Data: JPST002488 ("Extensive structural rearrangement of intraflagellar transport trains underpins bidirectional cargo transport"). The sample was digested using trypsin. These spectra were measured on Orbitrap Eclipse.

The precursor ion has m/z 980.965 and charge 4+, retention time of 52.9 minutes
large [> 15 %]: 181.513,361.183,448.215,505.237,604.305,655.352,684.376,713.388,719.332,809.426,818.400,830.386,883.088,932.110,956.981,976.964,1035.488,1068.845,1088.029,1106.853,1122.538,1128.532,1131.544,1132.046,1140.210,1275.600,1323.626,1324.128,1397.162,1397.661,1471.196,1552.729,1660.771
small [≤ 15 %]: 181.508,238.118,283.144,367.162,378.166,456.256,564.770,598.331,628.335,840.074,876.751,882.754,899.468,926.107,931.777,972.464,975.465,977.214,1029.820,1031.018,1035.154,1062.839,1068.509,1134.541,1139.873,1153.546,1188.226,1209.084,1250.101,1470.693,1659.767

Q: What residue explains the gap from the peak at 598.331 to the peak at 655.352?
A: The difference is 57.021, which corresponds to glycine (G), residue mass 57.021.

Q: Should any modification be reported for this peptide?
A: Nope.

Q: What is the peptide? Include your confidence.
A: LRADAAGPGPGKYLGPFEDFDSPGTEFFYVDVGSGER
P(correct): 0.99

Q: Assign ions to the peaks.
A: 719.332 [y7], 505.237 [y5], 1132.046 [b22++ iso1], 818.400 [y8], 1324.128 [b26++ iso1], 1131.544 [b22++], 1128.532 [y10], 604.305 [y6], 1397.661 [b27++ iso1], 448.215 [y4], 932.110 [b27+++ iso1], 1323.626 [b26++], 883.088 [b26+++ iso1], 830.386 [y15++], 1035.488 [b29+++ iso1], 1088.029 [b21++], 1275.600 [y11], 655.352 [b7], 1397.162 [b27++], 361.183 [y3], 1122.538 [b22-H2O++], 809.426 [b9], 1660.771 [y15 iso1], 684.376 [b14++], 956.981 [b19++], 882.754 [b26+++], 931.777 [b27+++], 1659.767 [y15], 899.468 [b18++], 598.331 [b6], 378.166 [int TEF], 456.256 [b4], 1250.101 [b25-H2O++], 564.770 [y10++], 1035.154 [b29+++], 1470.693 [b28++]

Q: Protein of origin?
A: Uncharacterized protein (CHLRE_01g019900v5, A0A2K3E5Z8), residues 74 to 110.

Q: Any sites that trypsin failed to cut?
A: The number of missed sites is 2: after R2 and K12.